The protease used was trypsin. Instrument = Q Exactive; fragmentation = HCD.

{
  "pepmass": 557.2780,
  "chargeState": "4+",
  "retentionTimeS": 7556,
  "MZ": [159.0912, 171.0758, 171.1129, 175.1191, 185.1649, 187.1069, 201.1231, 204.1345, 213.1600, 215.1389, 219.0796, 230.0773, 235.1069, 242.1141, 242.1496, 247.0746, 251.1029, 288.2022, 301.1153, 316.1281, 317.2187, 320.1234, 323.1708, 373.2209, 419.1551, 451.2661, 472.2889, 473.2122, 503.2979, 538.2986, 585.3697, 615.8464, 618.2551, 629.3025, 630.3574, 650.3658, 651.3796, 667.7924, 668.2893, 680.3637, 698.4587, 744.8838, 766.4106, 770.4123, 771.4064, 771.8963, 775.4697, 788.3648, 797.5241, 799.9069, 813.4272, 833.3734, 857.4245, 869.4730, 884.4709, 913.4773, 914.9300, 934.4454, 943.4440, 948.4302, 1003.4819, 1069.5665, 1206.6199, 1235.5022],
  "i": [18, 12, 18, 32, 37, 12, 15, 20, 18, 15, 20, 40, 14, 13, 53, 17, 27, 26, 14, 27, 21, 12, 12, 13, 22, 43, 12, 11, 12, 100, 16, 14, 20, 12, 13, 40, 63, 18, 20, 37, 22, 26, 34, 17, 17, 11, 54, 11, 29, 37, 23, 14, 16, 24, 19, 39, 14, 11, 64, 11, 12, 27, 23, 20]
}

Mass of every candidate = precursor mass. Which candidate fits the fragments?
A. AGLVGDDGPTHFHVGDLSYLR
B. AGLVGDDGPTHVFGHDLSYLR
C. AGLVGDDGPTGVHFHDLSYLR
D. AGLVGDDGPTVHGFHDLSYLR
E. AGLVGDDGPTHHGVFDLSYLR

E, i.e. AGLVGDDGPTHHGVFDLSYLR. Matched b and y fragment ions: 15 for A, 15 for B, 14 for C, 14 for D and 17 for E.

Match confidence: very strong
Explained peaks:
171.11,int. GL
175.12,y1
185.16,int. LV-28
201.12,int. LS
213.16,int. LV
242.15,b3
251.10,int. SY
288.20,y2
451.27,y3
538.30,y4
629.30,y17(3+)
651.38,y5
766.41,y6
771.41,y13(2+)
788.36,b16(2+)
799.91,y14(2+)
857.42,y15(2+)
913.48,y7
914.93,y16(2+)
934.45,y17-18(2+)
943.44,y17(2+)
1069.57,y9
1206.62,y10